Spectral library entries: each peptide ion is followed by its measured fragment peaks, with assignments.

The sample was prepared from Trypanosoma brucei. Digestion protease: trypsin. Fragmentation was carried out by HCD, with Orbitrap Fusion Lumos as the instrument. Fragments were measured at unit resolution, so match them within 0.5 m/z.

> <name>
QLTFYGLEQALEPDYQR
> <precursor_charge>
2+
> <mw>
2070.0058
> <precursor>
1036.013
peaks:
175.1 = 20% [y1]
197.1 = 18%
214.2 = 29% [a2]
225.1 = 12% [b2-NH3]
242.1 = 22% [b2]
325.2 = 32% [b3-H2O]
326.2 = 23%
343.3 = 22% [b3]
344.1 = 12%
455.2 = 15%
466.3 = 55% [y3]
467.3 = 15% [y3 isotope]
472.3 = 14% [b4-H2O]
473.2 = 15% [b4-NH3]
661.2 = 13%
678.3 = 100% [y5]
679.3 = 34% [y5 isotope]
693.3 = 14% [b6-NH3]
807.4 = 33% [y6]
920.5 = 34% [y7]
921.4 = 12% [y7 isotope]
991.5 = 28% [y8]
992.6 = 28%
1014.7 = 13%
1027.3 = 12% [parent-H2O++]
1102.5 = 15% [y9-NH3]
1119.6 = 31% [y9]
1120.6 = 20% [y9 isotope]
1248.7 = 45% [y10]
1249.6 = 30% [y10 isotope]
1361.8 = 17% [y11]
1362.7 = 15% [y11 isotope]
1418.8 = 78% [y12]
1419.8 = 47% [y12 isotope]
1581.8 = 39% [y13]
1582.8 = 34% [y13 isotope]
1583.8 = 13%
1729.0 = 17% [y14]
1730.0 = 18% [y14 isotope]
1831.0 = 17%
//
Estimated probability: 99%

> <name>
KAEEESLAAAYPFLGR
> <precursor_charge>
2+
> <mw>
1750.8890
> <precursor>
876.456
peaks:
175.2 = 23% [y1]
185.2 = 16%
200.2 = 17% [b2]
213.2 = 17%
228.2 = 16%
262.2 = 29%
311.2 = 22% [b3-H2O]
329.2 = 23% [b3]
377.2 = 15%
440.2 = 16% [b4-H2O]
458.3 = 16% [b4]
529.4 = 15%
547.3 = 21%
589.4 = 65% [y5]
660.5 = 19%
752.5 = 37% [y6]
759.4 = 17% [a7]
787.4 = 16% [b7]
823.6 = 51% [y7]
858.5 = 34% [b8]
894.6 = 74% [y8]
895.6 = 28% [y8 isotope]
905.1 = 28%
965.6 = 100% [y9]
966.6 = 36% [y9 isotope]
1056.6 = 50%
1057.6 = 32%
1078.7 = 35% [y10]
1079.6 = 19% [y10 isotope]
1165.7 = 73% [y11]
1166.7 = 40% [y11 isotope]
1294.8 = 42% [y12]
1295.8 = 25% [y12 isotope]
1341.8 = 15%
1423.8 = 36% [y13]
1424.8 = 21% [y13 isotope]
1552.8 = 33% [y14]
1553.9 = 21% [y14 isotope]
1623.9 = 38% [y15]
1624.9 = 26% [y15 isotope]
//
Estimated probability: 99%

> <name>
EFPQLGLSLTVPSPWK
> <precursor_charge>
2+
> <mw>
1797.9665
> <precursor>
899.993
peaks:
186.1 = 10%
198.2 = 13%
226.1 = 99%
227.1 = 10%
243.2 = 10%
249.1 = 22% [a2]
284.1 = 16%
285.1 = 12%
339.2 = 28%
396.2 = 15%
430.2 = 49% [y3]
431.3 = 11% [y3 isotope]
468.3 = 9%
484.3 = 15% [b4-H2O]
509.3 = 10%
517.3 = 11% [y4]
596.4 = 22% [y5-H2O]
597.4 = 11%
614.4 = 100% [y5]
615.4 = 32%
654.5 = 12% [b6-H2O]
704.9 = 9%
713.5 = 14% [y6]
753.6 = 14%
762.1 = 17% [y14++]
814.5 = 18% [y7]
856.5 = 9%
882.6 = 9%
891.7 = 12%
927.7 = 13% [y8]
1014.6 = 33% [y9]
1015.6 = 17% [y9 isotope]
1127.8 = 13% [y10]
1170.7 = 11%
1171.7 = 30%
1172.7 = 15%
1184.8 = 51% [y11]
1185.7 = 35%
1297.9 = 34% [y12]
1298.9 = 34% [y12 isotope]
//
Estimated probability: 99%

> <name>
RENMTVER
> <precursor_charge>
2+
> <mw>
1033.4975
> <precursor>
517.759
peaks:
110.1 = 14%
112.2 = 11%
129.1 = 40% [a1]
130.1 = 9%
157.0 = 10%
158.1 = 14%
175.2 = 73% [y1]
221.1 = 40%
222.1 = 13%
223.1 = 9%
225.1 = 15%
226.1 = 10%
228.2 = 8%
239.1 = 15%
241.2 = 11%
269.1 = 13% [b2-NH3]
287.2 = 9% [y2-NH3]
307.9 = 9%
389.4 = 13%
488.1 = 9%
494.3 = 11%
495.6 = 12%
500.4 = 18%
508.7 = 10% [parent-H2O++]
509.5 = 100%
632.3 = 15% [b5]
645.4 = 8%
703.4 = 12% [a6]
731.4 = 15% [b6]
732.4 = 9%
749.4 = 16% [y6]
777.4 = 51%
778.4 = 28%
783.5 = 10%
832.5 = 15% [a7]
833.4 = 8%
860.5 = 27% [b7]
861.4 = 14%
878.5 = 22% [y7]
879.4 = 9% [y7 isotope]
//
Estimated probability: 99%

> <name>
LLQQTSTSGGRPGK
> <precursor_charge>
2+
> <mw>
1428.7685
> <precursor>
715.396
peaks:
129.1 = 20% [y1-H2O]
175.2 = 40%
199.2 = 61% [a2]
227.2 = 40% [b2]
240.1 = 20%
257.2 = 23%
355.3 = 22% [b3]
401.2 = 37%
443.9 = 26%
446.3 = 20%
499.5 = 20%
551.5 = 31%
571.4 = 24% [y6]
584.6 = 37%
593.3 = 30%
594.0 = 68%
601.7 = 28%
602.4 = 43% [y12++]
620.3 = 34%
658.5 = 58% [y7]
659.4 = 29% [y7 isotope]
697.5 = 44%
706.3 = 92% [parent-H2O++]
707.0 = 100%
749.4 = 42%
759.4 = 28% [y8]
846.5 = 56% [y9]
847.5 = 23% [y9 isotope]
886.5 = 55%
887.4 = 25%
947.6 = 74% [y10]
948.6 = 31% [y10 isotope]
1028.6 = 25%
1029.7 = 21%
1075.6 = 60% [y11]
1076.6 = 27% [y11 isotope]
1101.6 = 20%
1202.7 = 27%
1203.7 = 40% [y12]
1204.7 = 22% [y12 isotope]
//
Estimated probability: 99%

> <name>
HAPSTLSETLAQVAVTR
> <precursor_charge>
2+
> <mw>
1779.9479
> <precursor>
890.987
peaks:
158.2 = 7% [y1-NH3]
175.2 = 25% [y1]
181.2 = 36% [a2]
209.2 = 78% [b2]
210.2 = 11%
262.2 = 36%
268.2 = 7%
371.3 = 7%
412.2 = 7% [b8++]
442.3 = 8%
446.3 = 7% [y4]
483.3 = 8%
500.2 = 7%
559.3 = 8%
583.4 = 12%
612.3 = 7%
616.3 = 8%
673.4 = 8% [y6]
682.4 = 8%
686.4 = 9%
744.5 = 12% [y7]
786.9 = 8% [y15++]
855.5 = 8%
857.6 = 10% [y8]
860.6 = 8%
872.6 = 31%
873.5 = 30%
874.5 = 9%
882.3 = 9% [parent-H2O++]
958.6 = 11% [y9]
969.6 = 7%
1087.7 = 10% [y10]
1174.8 = 25% [y11]
1175.7 = 10% [y11 isotope]
1287.8 = 12% [y12]
1475.9 = 9% [y14]
1497.9 = 8%
1573.0 = 100% [y15]
1573.9 = 67% [y15 isotope]
1644.0 = 8% [y16]
//
Estimated probability: 99%